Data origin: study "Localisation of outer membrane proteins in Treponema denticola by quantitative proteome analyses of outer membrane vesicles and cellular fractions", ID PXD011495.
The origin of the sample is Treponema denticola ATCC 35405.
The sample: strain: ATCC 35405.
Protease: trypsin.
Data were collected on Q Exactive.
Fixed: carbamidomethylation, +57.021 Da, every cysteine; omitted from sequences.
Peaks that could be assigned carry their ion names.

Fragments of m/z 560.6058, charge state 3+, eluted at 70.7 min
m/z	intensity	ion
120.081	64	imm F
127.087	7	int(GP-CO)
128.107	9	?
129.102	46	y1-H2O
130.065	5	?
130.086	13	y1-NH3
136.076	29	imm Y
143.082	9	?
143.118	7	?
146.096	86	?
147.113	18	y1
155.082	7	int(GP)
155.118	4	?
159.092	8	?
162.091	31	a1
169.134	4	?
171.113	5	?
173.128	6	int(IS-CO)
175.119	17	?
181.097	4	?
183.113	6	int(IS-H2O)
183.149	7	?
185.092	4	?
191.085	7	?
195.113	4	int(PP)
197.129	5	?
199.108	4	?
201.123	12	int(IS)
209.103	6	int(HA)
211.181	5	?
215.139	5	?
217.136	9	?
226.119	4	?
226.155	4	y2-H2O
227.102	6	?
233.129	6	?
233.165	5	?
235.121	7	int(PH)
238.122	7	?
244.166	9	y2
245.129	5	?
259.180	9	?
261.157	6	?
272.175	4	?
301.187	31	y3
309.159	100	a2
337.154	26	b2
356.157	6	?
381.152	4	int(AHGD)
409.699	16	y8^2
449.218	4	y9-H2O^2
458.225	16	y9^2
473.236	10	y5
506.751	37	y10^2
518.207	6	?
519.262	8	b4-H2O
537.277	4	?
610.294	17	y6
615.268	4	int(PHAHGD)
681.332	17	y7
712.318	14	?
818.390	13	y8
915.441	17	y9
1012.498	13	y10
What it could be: {"(+26)-YFISMPPHAHGDGPK": 0.90}
Protein: Outer membrane hemin-binding protein A (TDE_2056, Q73L10) | Location: 153-167 | Species: Treponema denticola